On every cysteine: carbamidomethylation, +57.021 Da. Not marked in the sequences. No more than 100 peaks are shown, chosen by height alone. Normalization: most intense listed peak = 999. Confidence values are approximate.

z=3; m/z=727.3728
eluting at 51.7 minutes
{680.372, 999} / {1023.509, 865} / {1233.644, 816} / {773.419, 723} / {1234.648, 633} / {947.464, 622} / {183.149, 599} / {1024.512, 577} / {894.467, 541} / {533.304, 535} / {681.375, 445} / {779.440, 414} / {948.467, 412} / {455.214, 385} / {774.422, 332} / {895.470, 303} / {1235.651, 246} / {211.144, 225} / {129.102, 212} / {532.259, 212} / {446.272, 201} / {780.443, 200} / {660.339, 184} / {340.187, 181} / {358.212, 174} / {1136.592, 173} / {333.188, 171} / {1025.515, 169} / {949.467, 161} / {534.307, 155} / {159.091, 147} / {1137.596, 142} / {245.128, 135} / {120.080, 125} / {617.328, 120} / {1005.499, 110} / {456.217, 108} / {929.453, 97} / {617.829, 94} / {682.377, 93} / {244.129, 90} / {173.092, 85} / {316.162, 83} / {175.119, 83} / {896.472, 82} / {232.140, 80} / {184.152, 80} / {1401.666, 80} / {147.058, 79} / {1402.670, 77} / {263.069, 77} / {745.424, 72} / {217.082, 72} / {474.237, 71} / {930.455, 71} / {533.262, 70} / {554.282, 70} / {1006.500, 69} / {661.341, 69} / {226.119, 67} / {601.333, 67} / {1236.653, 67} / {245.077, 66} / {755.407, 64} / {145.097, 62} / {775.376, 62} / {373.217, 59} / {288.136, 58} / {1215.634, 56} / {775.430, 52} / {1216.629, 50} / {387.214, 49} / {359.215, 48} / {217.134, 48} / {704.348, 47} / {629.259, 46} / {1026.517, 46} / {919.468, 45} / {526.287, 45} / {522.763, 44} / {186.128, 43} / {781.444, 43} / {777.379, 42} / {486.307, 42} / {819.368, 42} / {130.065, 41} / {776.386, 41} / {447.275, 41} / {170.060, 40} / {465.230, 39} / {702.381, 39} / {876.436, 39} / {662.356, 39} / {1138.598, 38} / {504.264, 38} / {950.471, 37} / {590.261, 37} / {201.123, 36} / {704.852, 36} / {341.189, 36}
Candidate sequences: not identified

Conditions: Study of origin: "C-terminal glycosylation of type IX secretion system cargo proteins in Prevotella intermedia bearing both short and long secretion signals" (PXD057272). Sample from Prevotella intermedia ATCC 25611 = DSM 20706. Anaerobic culture 24 h; membrane, vesicle and culture fluid fractions; partial TFMS deglycosylation; SDS-PAGE into 12 gel segments, in-gel trypsin digestion; nanoLC-MS/MS on Orbitrap Fusion Lumos with FAIMS (-25/-45 V), HCD and targeted CID. The sample: strain: ATCC 25611; medium: brain-heart infusion and tryptic soy broth with hemin, vitamin K and cysteine; time: 24 h growth. Digestion protease: trypsin. Instrument of acquisition: Orbitrap Fusion Lumos.